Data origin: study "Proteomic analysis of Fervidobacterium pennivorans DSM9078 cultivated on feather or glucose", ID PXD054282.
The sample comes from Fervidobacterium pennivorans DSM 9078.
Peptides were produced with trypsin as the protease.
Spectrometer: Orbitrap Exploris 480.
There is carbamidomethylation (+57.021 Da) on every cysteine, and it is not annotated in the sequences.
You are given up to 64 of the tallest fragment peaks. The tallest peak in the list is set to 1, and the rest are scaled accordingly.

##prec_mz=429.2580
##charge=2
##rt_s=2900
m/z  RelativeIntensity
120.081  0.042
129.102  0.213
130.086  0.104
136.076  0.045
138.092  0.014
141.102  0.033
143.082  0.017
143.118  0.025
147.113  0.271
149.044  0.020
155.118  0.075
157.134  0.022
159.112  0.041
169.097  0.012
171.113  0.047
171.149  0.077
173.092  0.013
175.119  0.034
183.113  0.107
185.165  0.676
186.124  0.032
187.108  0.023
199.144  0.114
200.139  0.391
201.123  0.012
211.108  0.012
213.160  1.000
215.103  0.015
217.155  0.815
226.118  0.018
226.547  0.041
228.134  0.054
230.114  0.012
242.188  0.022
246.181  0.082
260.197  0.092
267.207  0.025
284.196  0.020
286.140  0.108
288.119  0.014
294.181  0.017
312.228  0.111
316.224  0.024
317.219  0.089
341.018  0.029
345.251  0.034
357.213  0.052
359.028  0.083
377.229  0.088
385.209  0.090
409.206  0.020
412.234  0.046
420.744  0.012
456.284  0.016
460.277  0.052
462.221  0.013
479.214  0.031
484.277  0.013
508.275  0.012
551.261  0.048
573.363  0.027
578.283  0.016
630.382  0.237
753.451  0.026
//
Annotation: 147.113 = y1; 246.181 = y2; 345.251 = y3; 460.277 = y4; 573.363 = y5; 630.382 = y6; 228.134 = b2; 129.102 = y1-H2O; 130.086 = y1-NH3; 211.108 = b2-NH3; 200.139 = a2; 420.744 = precursor-NH3^2; 284.196 = internal LGI; 286.140 = internal GID; 385.209 = internal GIDV
Best candidate: NLGIDVVK
Match confidence: secure
Modified residues: none
Elemental formula: C38H68N10O12
Error: -0.4 ppm
Matched intensity: 29%
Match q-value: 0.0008
Source protein: Thymidylate kinase (tmk, H9UC40)
Protein's organism: Fervidobacterium pennivorans